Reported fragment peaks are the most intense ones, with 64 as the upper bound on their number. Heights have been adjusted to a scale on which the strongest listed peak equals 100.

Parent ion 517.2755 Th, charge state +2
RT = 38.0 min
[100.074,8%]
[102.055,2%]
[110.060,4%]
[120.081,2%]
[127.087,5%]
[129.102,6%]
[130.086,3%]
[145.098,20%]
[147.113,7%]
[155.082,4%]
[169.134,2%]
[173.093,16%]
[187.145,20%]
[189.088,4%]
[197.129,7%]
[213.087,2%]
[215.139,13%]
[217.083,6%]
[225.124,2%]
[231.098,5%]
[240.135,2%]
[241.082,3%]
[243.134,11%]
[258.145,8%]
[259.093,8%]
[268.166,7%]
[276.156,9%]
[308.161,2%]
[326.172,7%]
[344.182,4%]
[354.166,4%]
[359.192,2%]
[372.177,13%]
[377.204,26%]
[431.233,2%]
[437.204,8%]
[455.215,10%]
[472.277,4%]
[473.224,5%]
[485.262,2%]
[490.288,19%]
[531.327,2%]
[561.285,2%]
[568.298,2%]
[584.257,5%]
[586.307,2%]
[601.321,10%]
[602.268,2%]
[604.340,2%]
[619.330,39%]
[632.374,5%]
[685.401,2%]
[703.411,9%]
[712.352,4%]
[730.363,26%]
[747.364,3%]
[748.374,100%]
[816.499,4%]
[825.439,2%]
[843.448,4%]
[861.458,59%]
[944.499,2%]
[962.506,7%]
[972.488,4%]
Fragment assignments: 102.055 imm E; 129.102 y(1)-H2O; 130.086 y(1)-NH3; 145.098 a(2); 147.113 y(1); 155.082 b(2)-H2O; 173.093 b(2); 187.145 internal TI-CO; 197.129 internal TI-H2O; 213.087 internal TE-H2O; 215.139 internal TI; 225.124 internal IE-H2O; 231.098 internal TE; 241.082 internal EE-H2O; 243.134 internal IE; 258.145 y(2)-H2O; 259.093 internal EE; 268.166 b(3)-H2O; 276.156 y(2); 326.172 internal TIE-H2O; 344.182 internal TIE; 354.166 internal IEE-H2O; 359.192 y(3)-H2O; 372.177 internal IEE; 377.204 y(3); 431.233 y(7)^2; 472.277 y(4)-H2O; 473.224 internal TIEE; 485.262 internal IEEL; 490.288 y(4); 601.321 y(5)-H2O; 619.330 y(5); 730.363 y(6)-H2O; 748.374 y(6); 843.448 y(7)-H2O; 861.458 y(7); 944.499 y(8)-H2O; 962.506 y(8)
Suggested sequence: ATIEELTEK
Match confidence: near certain, 99%
Precursor mass error: +2.5 ppm | Bonds covered: 8 of 8 | Species: Homo sapiens | Stretches of unproven order: none

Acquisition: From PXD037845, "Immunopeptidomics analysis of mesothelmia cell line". Species: Homo sapiens. No protease was used to prepare these peptides. The instrument was Orbitrap Fusion.